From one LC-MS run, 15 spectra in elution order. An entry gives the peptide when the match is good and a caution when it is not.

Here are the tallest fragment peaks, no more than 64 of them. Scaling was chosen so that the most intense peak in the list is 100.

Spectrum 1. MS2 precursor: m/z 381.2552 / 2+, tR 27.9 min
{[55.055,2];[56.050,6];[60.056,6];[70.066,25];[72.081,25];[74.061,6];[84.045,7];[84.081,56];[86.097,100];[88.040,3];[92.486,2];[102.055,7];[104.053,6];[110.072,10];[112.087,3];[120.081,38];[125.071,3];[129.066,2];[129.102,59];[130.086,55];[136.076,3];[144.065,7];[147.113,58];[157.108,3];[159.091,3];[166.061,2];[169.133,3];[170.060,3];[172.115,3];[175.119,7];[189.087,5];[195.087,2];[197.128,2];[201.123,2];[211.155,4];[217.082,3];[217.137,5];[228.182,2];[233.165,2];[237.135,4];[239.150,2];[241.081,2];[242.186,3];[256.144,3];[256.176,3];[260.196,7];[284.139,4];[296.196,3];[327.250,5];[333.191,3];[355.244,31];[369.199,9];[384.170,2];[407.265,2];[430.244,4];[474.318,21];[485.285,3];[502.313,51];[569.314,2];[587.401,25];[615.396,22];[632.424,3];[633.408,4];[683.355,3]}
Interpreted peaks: no assignments
Assignment: none found

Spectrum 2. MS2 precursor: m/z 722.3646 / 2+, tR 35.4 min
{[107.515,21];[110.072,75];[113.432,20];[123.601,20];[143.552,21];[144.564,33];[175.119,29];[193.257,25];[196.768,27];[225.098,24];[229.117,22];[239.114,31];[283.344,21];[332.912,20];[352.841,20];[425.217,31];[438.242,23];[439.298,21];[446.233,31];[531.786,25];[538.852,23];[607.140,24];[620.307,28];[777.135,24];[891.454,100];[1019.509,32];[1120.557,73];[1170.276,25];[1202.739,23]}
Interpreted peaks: no assignments
Assignment: no confident match

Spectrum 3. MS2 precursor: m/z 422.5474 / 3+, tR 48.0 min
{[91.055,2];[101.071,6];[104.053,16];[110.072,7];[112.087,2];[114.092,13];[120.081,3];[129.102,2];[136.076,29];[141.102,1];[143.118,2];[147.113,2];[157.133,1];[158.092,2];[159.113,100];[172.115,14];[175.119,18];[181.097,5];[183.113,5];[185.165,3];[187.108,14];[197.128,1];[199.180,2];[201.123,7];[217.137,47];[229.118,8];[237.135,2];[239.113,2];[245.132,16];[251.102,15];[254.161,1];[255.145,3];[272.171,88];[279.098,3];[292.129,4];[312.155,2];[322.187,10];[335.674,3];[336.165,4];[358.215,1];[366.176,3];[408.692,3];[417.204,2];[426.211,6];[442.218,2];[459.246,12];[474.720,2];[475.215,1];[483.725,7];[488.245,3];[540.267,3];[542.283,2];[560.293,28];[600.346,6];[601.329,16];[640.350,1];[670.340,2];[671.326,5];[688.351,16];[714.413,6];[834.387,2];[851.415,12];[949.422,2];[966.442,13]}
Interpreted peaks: no assignments
Assignment: none found

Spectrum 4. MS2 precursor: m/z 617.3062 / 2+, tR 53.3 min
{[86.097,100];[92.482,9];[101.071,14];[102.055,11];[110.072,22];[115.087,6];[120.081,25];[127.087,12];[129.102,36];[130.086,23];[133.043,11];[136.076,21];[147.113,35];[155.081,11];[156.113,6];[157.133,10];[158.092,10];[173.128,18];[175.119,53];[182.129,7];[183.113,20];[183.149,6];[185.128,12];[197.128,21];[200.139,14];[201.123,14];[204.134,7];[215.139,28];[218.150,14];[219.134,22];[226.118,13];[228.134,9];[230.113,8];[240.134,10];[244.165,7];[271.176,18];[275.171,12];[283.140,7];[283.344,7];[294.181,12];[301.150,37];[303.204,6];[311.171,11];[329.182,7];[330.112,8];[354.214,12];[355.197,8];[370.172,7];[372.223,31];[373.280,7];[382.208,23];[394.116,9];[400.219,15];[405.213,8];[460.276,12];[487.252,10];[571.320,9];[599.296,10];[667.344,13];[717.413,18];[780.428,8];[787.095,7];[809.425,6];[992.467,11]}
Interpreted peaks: no assignments
Assignment: no reliable match

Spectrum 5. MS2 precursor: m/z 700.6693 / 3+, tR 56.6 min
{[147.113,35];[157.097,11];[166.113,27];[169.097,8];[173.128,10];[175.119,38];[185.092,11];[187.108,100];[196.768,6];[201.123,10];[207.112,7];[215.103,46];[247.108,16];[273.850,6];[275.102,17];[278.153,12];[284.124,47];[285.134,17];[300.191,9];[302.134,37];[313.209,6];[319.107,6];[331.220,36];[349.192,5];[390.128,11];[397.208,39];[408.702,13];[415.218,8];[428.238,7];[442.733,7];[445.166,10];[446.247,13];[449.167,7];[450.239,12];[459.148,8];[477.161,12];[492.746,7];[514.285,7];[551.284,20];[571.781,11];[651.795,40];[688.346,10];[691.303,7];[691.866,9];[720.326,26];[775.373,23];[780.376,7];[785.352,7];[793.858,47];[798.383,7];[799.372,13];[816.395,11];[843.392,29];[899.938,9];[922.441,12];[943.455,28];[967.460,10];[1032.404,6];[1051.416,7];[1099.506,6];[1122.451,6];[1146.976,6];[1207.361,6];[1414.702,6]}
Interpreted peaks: no assignments
Assignment: unassigned

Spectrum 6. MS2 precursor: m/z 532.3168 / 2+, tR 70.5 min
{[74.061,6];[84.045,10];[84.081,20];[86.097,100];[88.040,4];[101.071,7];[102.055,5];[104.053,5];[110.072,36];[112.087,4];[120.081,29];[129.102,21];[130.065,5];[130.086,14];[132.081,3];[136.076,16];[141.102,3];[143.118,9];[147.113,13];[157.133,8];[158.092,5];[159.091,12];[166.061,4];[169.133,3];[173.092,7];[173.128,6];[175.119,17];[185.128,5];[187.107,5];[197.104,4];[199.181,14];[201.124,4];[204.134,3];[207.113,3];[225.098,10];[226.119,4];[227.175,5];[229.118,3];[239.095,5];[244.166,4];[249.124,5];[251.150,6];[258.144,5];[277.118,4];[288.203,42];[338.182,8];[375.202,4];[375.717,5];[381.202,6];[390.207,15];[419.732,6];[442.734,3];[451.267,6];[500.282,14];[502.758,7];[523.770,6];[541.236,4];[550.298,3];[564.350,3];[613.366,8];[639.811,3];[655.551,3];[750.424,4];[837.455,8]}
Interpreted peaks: no assignments
Assignment: no confident match

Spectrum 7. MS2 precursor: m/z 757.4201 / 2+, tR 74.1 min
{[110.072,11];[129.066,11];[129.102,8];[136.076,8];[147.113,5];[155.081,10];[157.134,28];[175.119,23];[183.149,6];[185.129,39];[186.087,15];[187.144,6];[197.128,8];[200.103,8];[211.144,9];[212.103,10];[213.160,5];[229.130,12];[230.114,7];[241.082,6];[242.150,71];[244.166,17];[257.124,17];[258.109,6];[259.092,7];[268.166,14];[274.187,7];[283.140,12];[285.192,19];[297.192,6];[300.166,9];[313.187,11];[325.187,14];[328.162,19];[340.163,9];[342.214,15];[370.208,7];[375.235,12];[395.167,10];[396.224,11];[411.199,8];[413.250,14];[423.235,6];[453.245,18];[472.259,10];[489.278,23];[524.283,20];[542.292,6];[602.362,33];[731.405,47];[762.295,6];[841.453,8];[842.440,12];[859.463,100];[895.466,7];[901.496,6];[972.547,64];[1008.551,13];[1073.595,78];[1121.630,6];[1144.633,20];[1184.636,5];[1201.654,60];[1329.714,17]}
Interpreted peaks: no assignments
Assignment: none found

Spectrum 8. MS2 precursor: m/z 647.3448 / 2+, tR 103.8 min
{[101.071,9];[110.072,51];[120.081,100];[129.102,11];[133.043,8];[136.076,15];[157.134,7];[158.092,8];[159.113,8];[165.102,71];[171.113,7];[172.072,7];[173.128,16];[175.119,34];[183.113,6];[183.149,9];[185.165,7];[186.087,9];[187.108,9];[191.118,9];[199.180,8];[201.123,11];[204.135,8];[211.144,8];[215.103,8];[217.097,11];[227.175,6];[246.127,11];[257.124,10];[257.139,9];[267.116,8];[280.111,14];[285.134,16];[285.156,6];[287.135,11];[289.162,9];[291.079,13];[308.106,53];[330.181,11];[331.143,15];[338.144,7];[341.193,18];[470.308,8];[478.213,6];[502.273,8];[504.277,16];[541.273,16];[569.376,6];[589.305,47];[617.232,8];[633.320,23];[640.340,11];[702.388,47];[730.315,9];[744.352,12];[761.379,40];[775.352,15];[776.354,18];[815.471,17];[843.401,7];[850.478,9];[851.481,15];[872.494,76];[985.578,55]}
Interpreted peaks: no assignments
Assignment: no peptide assigned

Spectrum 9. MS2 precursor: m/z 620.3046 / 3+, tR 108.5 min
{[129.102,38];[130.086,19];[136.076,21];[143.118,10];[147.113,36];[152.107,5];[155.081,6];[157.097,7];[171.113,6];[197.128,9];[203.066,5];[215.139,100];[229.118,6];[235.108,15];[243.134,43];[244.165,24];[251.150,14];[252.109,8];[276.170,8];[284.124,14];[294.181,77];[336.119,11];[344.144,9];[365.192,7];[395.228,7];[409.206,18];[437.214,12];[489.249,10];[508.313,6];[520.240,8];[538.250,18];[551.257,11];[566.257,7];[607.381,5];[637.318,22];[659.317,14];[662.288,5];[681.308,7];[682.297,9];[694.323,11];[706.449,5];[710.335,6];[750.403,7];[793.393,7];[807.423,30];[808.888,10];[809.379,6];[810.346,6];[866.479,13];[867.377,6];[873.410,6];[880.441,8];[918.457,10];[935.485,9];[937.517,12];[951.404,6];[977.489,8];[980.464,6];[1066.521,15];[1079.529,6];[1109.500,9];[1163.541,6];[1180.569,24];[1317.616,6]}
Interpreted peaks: y2 at 276.170, y10 at 1317.616, y10^2 at 659.317, y13^2 at 808.888, y14^2 at 873.410, b2 at 243.134, a2 at 215.139
Assignment: LEDLAFDQEQTHRTR 0.35

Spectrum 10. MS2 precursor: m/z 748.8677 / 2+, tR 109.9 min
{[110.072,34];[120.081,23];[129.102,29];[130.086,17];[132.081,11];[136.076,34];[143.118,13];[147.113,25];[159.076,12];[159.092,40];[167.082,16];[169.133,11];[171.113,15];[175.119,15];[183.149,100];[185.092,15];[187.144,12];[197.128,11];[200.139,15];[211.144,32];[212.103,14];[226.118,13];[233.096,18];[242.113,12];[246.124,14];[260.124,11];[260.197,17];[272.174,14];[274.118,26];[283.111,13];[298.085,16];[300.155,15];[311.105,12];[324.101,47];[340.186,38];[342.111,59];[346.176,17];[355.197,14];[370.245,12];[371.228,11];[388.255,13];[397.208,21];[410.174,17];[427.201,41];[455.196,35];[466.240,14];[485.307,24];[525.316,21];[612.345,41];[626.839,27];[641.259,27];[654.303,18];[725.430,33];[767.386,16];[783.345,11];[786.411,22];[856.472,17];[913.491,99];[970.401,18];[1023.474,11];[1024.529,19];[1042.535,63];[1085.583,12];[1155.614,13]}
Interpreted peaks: no assignments
Assignment: unidentified

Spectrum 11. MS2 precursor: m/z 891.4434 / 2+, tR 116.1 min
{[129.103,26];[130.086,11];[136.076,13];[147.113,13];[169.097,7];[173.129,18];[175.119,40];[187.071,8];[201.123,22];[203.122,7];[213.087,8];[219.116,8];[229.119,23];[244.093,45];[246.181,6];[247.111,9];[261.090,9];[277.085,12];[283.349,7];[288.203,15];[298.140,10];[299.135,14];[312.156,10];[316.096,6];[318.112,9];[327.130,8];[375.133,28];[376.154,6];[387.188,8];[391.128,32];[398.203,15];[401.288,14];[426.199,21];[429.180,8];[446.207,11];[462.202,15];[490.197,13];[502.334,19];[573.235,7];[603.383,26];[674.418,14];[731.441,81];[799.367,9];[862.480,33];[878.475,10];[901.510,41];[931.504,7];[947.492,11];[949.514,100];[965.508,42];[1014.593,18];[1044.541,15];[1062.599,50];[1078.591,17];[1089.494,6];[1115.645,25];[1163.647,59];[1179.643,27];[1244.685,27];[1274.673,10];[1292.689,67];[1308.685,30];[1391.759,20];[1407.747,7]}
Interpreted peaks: no assignments
Assignment: not identified

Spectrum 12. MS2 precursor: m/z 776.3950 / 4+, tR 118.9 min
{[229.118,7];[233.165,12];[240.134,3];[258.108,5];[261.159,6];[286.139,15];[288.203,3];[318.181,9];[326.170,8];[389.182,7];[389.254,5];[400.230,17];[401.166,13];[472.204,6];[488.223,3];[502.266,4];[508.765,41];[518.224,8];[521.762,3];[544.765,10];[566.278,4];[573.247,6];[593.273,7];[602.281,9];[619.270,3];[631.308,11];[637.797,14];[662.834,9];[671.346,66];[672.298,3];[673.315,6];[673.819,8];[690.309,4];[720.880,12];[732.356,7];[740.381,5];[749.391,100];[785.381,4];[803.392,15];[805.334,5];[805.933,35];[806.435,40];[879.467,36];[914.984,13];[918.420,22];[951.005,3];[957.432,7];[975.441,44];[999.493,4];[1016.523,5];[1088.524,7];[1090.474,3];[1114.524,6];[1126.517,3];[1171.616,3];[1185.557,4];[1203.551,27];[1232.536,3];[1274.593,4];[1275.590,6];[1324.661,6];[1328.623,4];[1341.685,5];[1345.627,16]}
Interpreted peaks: no assignments
Assignment: not identified

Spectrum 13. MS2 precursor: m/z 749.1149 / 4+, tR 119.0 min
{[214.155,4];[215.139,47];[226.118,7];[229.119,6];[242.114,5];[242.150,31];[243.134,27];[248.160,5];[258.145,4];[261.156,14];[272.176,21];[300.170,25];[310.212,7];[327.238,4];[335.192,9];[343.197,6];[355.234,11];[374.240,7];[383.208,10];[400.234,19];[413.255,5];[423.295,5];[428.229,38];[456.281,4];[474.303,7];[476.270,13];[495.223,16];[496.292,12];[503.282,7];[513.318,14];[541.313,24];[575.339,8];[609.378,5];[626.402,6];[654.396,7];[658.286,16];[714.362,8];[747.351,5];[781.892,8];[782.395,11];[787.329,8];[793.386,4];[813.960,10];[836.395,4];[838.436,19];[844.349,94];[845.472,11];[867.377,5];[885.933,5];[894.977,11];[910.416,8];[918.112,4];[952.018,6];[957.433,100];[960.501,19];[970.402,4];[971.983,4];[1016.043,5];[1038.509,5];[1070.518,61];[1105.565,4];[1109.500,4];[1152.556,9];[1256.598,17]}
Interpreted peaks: no assignments
Assignment: unidentified

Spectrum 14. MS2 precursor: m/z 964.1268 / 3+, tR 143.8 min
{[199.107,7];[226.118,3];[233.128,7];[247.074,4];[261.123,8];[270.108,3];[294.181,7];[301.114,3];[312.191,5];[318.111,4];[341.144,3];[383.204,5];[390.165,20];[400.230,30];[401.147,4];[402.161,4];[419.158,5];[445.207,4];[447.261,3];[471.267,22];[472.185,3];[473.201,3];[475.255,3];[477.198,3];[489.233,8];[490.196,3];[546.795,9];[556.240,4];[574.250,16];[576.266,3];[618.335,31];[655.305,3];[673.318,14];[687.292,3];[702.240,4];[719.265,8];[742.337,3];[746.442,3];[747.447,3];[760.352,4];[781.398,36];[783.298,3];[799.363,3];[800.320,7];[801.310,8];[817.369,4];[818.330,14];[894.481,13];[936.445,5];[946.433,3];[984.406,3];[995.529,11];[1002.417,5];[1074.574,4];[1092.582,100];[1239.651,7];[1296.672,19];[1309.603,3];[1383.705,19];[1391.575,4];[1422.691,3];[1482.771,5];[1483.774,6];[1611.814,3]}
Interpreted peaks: no assignments
Assignment: none found

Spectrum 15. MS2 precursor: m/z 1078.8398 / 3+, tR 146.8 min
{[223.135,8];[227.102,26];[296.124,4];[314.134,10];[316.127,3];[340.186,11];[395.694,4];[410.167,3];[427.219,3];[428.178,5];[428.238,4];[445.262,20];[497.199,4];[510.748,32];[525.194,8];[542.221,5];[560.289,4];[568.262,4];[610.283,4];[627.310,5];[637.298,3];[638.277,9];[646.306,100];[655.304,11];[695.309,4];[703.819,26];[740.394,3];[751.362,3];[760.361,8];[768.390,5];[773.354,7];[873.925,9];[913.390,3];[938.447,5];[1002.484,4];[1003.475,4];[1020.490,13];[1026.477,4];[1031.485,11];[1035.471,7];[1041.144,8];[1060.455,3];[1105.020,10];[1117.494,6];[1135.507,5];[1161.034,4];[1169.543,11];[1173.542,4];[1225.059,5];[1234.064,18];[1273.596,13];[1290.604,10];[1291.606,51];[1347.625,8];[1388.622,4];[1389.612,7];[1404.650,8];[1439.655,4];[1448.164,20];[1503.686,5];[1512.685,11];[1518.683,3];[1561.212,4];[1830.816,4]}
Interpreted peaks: no assignments
Assignment: unknown

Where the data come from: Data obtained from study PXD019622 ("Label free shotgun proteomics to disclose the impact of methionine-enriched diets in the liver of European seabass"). Organism(s): Dicentrarchus labrax. Conditions of this sample: material: liver; time: 85 days of feeding. Enzyme used for proteolysis: trypsin. The peptides were measured on Q Exactive.